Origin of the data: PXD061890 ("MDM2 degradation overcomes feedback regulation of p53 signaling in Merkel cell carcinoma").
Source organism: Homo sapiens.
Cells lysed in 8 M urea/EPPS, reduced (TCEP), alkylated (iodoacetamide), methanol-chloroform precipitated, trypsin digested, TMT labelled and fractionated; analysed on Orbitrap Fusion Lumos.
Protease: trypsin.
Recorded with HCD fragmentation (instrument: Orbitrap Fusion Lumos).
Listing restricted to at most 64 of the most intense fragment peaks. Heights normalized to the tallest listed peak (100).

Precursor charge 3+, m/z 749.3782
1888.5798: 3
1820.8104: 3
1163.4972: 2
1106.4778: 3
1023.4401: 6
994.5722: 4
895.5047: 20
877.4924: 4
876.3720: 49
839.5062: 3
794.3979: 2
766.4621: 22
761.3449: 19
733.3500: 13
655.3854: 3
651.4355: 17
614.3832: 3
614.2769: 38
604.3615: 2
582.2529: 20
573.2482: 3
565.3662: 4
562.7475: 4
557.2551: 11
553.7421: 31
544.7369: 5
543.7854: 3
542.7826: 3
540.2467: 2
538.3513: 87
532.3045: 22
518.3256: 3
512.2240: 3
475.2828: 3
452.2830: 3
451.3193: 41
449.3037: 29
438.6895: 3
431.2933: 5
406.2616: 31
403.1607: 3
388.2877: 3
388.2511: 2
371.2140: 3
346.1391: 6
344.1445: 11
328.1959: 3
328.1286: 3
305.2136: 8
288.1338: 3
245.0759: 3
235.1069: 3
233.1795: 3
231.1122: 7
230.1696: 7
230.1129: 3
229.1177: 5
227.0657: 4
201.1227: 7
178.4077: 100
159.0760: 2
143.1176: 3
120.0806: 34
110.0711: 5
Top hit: (tmtpro)-TC(triox)GFDFTGAVEDISK(tmtpro) - highly likely
Chemical formula: C85[13C]14H154N18[15N]4O34S
Calculated mass: 2245.1070 Da
Error: +2.6 ppm
Backbone bonds with an ion: 12 of 14
Protein match: Aspartate aminotransferase, mitochondrial (GOT2, P00505)
Protein positions: 186-200
Order not shown by the fragments: T7-A9
Matched peaks: F immonium (120.08) | int(TG) (159.08) | int(IS) (201.12) | int(ED-H2O) (227.07) | int(VE) (229.12) | int(TGA) (230.11) | int(ED) (245.08) | cleaved tag (305.21) | int(VED) (344.14) | b1 (406.26) | y1 (451.32) | y2 (538.35) | b2 (557.26) | b3 (614.28) | y3 (651.44) | a4 (733.35) | b4 (761.34) | y4 (766.46) | b5 (876.37) | y5-H2O (877.49) | y5 (895.50) | y6 (994.57) | b6 (1023.44) | b7-H2O (1106.48) | b8-H2O (1163.50)